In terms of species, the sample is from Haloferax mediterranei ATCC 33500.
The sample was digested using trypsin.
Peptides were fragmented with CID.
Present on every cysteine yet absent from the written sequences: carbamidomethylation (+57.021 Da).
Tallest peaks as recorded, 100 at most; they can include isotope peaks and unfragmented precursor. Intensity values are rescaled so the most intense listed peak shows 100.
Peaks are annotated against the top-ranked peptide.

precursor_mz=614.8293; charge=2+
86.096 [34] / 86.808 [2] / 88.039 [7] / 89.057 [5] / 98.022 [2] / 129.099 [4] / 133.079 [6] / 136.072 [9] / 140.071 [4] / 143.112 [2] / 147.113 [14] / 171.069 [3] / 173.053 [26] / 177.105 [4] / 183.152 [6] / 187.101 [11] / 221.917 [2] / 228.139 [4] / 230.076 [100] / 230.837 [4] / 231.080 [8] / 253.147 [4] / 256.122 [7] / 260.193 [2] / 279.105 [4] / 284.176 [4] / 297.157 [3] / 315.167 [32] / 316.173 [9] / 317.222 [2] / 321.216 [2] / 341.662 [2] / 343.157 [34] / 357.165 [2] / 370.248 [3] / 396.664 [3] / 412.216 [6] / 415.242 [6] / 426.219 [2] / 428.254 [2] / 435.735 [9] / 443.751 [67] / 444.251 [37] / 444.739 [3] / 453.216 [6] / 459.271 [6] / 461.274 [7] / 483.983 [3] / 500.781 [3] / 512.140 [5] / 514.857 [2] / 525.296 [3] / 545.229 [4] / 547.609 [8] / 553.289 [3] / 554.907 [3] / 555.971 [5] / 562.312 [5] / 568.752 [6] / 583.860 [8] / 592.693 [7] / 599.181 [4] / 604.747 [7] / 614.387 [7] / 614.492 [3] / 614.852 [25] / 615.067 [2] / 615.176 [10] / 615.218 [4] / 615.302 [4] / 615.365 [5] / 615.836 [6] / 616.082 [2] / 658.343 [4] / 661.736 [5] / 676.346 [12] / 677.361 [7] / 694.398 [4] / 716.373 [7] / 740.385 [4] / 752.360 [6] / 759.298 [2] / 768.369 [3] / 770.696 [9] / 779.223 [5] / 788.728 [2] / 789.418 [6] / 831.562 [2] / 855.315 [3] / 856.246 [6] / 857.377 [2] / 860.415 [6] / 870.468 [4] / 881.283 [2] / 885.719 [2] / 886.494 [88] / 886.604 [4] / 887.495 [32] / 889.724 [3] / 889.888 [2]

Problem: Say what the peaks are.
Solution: 147.113 y1 +K | 260.193 y2 +L | 317.222 y3 +G | 461.274 y5 +SG | 562.312 y6 +T | 676.346 y7 +N | 886.494 y9 +PI | 443.751 y9++ | 173.053 b2 +DG | 230.076 b3 +G | 343.157 b4 +L | 553.289 b6 +PI | 768.369 b8 +NT | 658.343 y7-H2O | 88.039 a1 | 315.167 a4 | 525.296 a6 | 740.385 a8 | 86.096 immonium L/I | 231.080 b3 M+1 | 316.173 a4 M+1 | 444.251 y9++ M+1 | 887.495 y9 M+1

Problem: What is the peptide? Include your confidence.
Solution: DGGLPINTSGGLK
Confidence in the match: near certain

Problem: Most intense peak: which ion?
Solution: The ion observed at m/z 230.076 is b3. It represents the first 3 residues (DGG), charge 1+.

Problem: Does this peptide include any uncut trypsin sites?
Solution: Zero missed sites.

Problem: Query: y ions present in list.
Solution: y1, y2, y3, y5, y6, y7 and y9.